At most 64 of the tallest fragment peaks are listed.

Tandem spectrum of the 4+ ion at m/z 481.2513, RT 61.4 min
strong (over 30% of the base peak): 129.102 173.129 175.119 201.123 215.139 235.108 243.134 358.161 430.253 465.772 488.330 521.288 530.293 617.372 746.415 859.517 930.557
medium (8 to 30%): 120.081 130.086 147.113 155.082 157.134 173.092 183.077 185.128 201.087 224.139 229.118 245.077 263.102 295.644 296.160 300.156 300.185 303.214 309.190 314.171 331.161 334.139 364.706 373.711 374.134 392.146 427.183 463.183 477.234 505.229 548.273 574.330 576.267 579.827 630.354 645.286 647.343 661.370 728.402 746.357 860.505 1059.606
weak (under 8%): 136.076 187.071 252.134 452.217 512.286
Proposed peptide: LQ(+0.98)DFASTVEALEEGKKR (99%)
Modified residues: deamidation on Q2 | Calculated mass: 1920.9793 Da | Precursor mass error: -1.7 ppm | Intensity explained: 78% | Cleavages seen: 14 of 16 | From protein: Myosin-11 (MYH11, P35749) | Residues: 1380-1396 | Order not fixed by the main ion series: L1-Q2, G14-K15
Assigned peaks:
175.119  y1
303.214  y2
488.330  y4
617.372  y5
309.190  y5(2+)
746.415  y6
373.711  y6(2+)
430.253  y7(2+)
465.772  y8(2+)
530.293  y9(2+)
579.827  y10(2+)
630.354  y11(2+)
243.134  b2
358.161  b3
505.229  b4
576.267  b5
300.185  y5-H2O(2+)
728.402  y6-H2O
364.706  y6-H2O(2+)
521.288  y9-H2O(2+)
645.286  b6-H2O
215.139  a2
477.234  a4
548.273  a5
157.134  int. AL-CO
173.092  int. EA-CO
173.129  int. TV-CO
183.077  int. EA-H2O
185.128  int. AL
187.071  int. EG
201.087  int. EA
201.123  int. TV
229.118  int. VE
235.108  int. DF-CO
245.077  int. Q(+0.98)D
263.102  int. DF
296.160  int. EAL-H2O
300.156  int. VEA
314.171  int. EAL
334.139  int. DFA
392.146  int. Q(+0.98)DF
463.183  int. Q(+0.98)DFA
120.081  imm. F

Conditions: Sampled organism(s): Homo sapiens. The sample: clinical group: histologically normal; time: fetal; material: gut; extract: basic reversed-phase peptide fractionation; method: basic reversed-phase fractionation, LTQ Orbitrap Elite; fraction: 06. Protein digestion was performed with trypsin. Method used for fragmentation: HCD.